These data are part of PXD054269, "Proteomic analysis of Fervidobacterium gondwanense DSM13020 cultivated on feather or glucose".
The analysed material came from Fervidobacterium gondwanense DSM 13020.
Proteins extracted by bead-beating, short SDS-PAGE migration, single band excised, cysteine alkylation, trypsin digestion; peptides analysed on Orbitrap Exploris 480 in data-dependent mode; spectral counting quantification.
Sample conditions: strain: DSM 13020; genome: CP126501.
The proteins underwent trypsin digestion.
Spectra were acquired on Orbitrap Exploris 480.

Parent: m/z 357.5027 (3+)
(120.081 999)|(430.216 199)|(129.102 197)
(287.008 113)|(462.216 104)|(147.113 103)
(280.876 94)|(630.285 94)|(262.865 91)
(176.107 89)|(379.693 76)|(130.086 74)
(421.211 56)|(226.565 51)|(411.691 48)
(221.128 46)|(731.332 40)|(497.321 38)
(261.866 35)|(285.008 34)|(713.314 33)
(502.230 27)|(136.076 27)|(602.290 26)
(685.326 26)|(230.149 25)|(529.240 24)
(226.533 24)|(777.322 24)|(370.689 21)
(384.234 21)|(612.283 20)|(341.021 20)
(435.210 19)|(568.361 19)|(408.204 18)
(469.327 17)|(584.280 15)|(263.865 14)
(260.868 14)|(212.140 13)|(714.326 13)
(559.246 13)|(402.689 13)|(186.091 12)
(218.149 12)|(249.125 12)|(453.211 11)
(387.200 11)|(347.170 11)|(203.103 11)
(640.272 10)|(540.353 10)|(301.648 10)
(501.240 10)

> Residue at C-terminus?
Lysine (K)

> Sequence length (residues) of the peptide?
Length: 9 residues.

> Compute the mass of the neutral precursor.
1069.486 Da, from (m/z − 1.00728) × 3.

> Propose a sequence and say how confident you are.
{"FTERDGAM[Oxidation]K": "95%"}

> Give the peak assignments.
120.081 is Imm-F; 129.102 is y1-H2O; 130.086 is y1-NH3; 147.113 is y1; 221.128 is a2; 230.149 is y2-CH4SO; 249.125 is b2; 347.170 is y6++; 379.693 is y7-CH4SO++; 387.200 is int TER; 402.689 is y7-H2O++; 411.691 is y7++; 430.216 is y8-CH4SO++; 453.211 is y8-H2O++; 462.216 is y8++

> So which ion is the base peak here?
The ion Imm-F accounts for m/z 120.081: the immonium ion of phenylalanine.

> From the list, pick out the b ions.
b2.